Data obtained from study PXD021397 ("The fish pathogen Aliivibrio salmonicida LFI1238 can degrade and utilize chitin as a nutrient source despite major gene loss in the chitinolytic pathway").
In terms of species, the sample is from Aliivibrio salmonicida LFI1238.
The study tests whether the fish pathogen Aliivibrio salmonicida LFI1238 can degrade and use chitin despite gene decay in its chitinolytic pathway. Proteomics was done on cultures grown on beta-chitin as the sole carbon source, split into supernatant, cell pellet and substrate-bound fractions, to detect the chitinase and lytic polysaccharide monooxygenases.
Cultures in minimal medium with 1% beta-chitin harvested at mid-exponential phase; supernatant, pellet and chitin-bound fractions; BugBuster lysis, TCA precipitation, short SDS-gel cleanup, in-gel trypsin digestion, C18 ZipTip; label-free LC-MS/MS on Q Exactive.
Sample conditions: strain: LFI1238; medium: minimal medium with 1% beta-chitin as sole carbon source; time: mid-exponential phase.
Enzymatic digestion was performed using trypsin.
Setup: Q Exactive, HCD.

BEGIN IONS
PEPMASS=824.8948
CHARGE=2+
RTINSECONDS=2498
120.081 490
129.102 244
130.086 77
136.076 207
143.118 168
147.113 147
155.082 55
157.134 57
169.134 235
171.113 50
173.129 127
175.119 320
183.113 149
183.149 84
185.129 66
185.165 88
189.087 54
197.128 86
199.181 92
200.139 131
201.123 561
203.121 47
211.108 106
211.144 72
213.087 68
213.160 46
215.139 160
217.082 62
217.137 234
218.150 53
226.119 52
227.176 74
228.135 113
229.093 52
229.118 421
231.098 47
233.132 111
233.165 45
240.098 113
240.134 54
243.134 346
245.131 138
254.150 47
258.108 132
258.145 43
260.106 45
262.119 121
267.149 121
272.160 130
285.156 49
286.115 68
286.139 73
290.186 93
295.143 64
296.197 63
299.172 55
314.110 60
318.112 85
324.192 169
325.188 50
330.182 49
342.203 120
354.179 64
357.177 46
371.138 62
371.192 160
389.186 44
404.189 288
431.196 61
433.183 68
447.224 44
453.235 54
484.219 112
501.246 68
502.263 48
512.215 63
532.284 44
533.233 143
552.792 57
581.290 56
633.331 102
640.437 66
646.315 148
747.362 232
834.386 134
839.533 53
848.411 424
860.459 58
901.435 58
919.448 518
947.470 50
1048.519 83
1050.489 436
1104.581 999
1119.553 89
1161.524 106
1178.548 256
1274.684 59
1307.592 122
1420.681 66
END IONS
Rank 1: EVLEQMATTLEGGDR, 0.99
Fragment assignments: 175.119 y1, 404.189 y4, 533.233 y5, 646.315 y6, 747.362 y7, 848.411 y8, 919.448 y9, 1050.489 y10, 1178.548 y11, 1307.592 y12, 1420.681 y13, 229.118 b2, 342.203 b3, 901.435 y9-18, 1161.524 y11-17, 211.108 b2-18, 324.192 b3-18, 453.235 b4-18, 581.290 b5-18, 201.123 a2, 357.177 LEGG internal, 371.192 LEQ internal
Probably co-isolated: IMADVATLGSELDDAK (2+, m/z 824.91): 147.113 y1, 218.150 y2, 245.131 b2, 431.196 b4, 834.386 y8, 947.470 y9, 1048.519 y10, 1119.553 y11